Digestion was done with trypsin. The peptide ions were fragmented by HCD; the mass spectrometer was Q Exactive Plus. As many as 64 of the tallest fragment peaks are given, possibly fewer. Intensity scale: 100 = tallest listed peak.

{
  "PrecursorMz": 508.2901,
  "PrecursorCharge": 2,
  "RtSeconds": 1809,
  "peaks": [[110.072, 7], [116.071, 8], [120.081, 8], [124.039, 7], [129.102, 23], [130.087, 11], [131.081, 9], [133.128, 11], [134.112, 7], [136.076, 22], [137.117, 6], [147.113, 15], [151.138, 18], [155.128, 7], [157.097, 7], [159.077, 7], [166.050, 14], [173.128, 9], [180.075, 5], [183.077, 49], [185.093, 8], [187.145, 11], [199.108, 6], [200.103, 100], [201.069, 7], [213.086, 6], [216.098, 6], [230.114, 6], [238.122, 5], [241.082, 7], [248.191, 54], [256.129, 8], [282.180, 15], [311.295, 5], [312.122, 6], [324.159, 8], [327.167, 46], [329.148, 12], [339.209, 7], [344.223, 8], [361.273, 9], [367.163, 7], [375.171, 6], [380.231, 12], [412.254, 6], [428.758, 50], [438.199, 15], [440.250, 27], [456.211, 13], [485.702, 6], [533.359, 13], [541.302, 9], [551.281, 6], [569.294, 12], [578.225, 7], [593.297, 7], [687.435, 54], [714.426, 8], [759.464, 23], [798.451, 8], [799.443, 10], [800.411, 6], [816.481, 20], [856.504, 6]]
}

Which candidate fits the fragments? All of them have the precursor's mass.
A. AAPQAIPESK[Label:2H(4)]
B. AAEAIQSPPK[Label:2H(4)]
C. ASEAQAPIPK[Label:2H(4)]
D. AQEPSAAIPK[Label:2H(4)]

Result: D, AQEPSAAIPK[Label:2H(4)].

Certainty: 0.99
Peak annotations: {"y1-H2O": 133.128, "y1-NH3": 134.112, "y1": 151.138, "b2-NH3": 183.077, "b2": 200.103, "int. SAA": 230.114, "y2": 248.191, "int. PSA": 256.129, "int. AIP": 282.180, "b3-NH3": 312.122, "int. PSAA": 327.167, "b3": 329.148, "y7²⁺": 344.223, "y3": 361.273, "int. PSAAI": 440.250, "y7": 687.435, "y8-H2O": 798.451, "y8-NH3": 799.443, "y8": 816.481}